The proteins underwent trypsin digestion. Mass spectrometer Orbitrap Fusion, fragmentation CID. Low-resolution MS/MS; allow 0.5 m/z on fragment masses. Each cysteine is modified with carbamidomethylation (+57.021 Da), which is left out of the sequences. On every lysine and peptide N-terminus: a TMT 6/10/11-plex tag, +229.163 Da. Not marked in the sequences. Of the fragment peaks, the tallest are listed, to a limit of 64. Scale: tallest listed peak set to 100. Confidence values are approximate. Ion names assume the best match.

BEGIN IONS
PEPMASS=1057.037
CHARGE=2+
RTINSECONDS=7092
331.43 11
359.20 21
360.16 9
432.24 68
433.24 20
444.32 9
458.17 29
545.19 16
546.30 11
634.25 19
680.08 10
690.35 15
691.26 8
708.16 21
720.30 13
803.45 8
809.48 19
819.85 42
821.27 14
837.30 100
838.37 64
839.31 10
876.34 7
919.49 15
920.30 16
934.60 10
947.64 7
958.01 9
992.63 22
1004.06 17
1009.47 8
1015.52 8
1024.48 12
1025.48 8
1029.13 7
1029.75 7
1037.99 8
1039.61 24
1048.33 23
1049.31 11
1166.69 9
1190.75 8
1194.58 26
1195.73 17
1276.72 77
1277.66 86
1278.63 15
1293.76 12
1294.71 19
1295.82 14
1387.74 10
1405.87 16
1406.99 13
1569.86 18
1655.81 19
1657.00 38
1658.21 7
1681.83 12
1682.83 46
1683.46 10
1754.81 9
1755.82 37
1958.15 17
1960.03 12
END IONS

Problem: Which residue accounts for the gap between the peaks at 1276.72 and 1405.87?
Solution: The two peaks differ by 129.15; this matches glutamate (E), residue mass 129.04.

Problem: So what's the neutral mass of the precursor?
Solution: By the relation M = (m/z − 1.00728) × 2, M is 2112.059 Da.

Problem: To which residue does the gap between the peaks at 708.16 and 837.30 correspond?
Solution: They sit 129.14 apart, and that matches glutamate (E) (residue mass 129.04).

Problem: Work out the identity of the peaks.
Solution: 432.24: y4 | 634.25: y6 | 919.49: y9 | 1276.72: y12 | 1405.87: y13 | 1655.81: y15 | 1754.81: y16 | 359.20: b1 | 458.17: b2 | 545.19: b3 | 708.16: b4 | 837.30: b5 | 934.60: b6 | 1194.58: b8 | 1293.76: b9 | 1681.83: b13 | 1387.74: y13-H2O | 690.35: b4-H2O | 1029.75: b7-H2O | 809.48: a5 | 433.24: y4 13C | 691.26: b4-H2O 13C | 838.37: b5 13C | 1195.73: b8 13C | 1406.99: y13 13C

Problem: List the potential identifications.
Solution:
* EVSYEPLFVGESDGSLR: 0.99

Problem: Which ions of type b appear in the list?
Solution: b1, b2, b3, b4, b5, b6, b8, b9 and b13.

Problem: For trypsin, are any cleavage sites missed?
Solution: No missed cleavages.

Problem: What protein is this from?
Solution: Hydrocephalus-inducing protein (PAPYR_1595, A0ABQ8UX09), residues 1676 to 1692.

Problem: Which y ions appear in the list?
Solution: y4, y6, y9, y12, y13, y15 and y16.